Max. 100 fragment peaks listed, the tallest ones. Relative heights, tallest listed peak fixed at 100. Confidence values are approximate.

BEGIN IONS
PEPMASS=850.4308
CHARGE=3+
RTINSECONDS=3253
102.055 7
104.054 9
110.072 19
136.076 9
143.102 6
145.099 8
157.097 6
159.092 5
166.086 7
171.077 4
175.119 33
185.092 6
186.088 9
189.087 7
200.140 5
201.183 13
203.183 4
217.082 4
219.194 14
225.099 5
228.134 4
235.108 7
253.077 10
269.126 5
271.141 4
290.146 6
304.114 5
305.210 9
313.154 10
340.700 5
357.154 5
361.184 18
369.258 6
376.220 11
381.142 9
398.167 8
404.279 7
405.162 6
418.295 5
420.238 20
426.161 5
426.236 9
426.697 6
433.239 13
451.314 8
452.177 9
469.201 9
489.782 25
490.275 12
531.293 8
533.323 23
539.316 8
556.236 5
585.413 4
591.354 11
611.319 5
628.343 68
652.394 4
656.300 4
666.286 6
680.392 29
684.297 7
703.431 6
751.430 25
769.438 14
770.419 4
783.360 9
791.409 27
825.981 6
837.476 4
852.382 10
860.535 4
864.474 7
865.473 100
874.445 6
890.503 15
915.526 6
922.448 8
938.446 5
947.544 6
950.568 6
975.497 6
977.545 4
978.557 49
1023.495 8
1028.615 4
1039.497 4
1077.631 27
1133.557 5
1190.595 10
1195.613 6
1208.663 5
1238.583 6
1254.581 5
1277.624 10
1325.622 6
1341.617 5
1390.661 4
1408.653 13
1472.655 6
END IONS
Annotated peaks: 175.12 y(1), 290.15 y(2), 361.18 y(3), 531.29 y(5), 628.34 y(6), 791.41 y(7), 938.45 y(8), 1039.50 y(9), 1254.58 y(12), 1341.62 y(13), 1472.66 y(14), 420.24 b(1), 533.32 b(2), 680.39 b(3), 751.43 b(4), 865.47 b(5), 978.56 b(6), 1077.63 b(7), 1208.66 b(8), 611.32 y(6)-NH3, 874.45 y(8)-CH4SO, 975.50 y(9)-CH4SO, 1133.56 y(11)-CH4SO, 1408.65 y(14)-CH4SO, 652.39 a(3), 837.48 a(5), 950.57 a(6), 186.09 int AN, 200.14 int NI-CO, 228.13 int NI, 104.05 Imm-M, 136.08 Imm-Y
Best hit: [iTRAQ8plex]-DLFANIVMSGGTTM[Oxidation]YPGIADR (confidence 75%) / [iTRAQ8plex]-DLFANIVM[Oxidation]SGGTTMYPGIADR (confidence 25%)
The fragments leave the site open.
Observed mass: 2548.271 Da

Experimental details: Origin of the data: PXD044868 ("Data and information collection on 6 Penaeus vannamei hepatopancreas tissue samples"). Derived from Penaeus vannamei. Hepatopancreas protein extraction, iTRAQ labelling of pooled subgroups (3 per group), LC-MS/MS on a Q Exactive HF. Experimental condition: material: hepatopancreas; treatment: white spot syndrome virus infection; time: 12 h post infection. The peptides result from digestion with trypsin. Acquisition was done on Q Exactive HF.